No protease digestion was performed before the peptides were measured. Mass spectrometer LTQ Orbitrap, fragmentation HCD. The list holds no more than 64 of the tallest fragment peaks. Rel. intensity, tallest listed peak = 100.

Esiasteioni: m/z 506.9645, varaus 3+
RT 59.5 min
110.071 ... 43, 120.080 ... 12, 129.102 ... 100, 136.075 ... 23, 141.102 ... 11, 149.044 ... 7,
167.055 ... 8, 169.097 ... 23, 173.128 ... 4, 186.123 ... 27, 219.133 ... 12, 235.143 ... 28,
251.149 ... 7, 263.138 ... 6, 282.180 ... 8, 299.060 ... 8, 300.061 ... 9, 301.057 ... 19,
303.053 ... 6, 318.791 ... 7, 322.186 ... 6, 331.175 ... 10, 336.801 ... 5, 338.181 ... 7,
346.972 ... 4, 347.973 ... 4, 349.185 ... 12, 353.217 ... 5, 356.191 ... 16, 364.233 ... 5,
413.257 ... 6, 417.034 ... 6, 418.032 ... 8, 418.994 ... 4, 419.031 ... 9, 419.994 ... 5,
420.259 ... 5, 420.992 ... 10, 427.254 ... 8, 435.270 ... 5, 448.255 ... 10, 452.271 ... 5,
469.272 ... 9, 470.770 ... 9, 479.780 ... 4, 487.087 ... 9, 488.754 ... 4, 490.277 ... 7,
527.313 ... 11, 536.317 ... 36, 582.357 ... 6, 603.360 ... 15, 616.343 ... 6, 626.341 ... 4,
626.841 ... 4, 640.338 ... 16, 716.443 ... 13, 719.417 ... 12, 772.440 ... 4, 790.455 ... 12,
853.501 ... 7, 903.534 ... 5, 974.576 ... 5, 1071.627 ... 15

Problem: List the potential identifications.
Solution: GKYVPAIAHLIHSL - 99%

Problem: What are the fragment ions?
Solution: 110.071 [imm(H)], 136.075 [imm(Y)], 169.097 [b2-NH3], 186.123 [b2], 219.133 [y2], 235.143 [y4++], 251.149 [internal HL], 263.138 [internal YV], 282.180 [internal PAI], 322.186 [internal IAH], 331.175 [b3-H2O], 338.181 [y3-H2O], 349.185 [b3], 353.217 [internal PAIA], 356.191 [y3], 364.233 [internal HLI], 420.259 [a4], 435.270 [internal IAHL], 448.255 [b4], 452.271 [y8++], 469.272 [y4], 490.277 [internal PAIAH], 527.313 [y10-H2O++], 536.317 [y10++], 582.357 [y5], 603.360 [internal PAIAHL], 616.343 [b6], 719.417 [y6], 772.440 [y7-H2O], 790.455 [y7], 903.534 [y8], 974.576 [y9], 1071.627 [y10]

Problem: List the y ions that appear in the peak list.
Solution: y2, y3, y4, y5, y6, y7, y8, y9 and y10.

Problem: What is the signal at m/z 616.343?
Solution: m/z 616.343 is assigned as b6, that is, the first 6 residues (GKYVPA), charge 1+.

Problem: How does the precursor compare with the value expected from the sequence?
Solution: Calculated m/z: 506.9646; error: -0.1 ppm.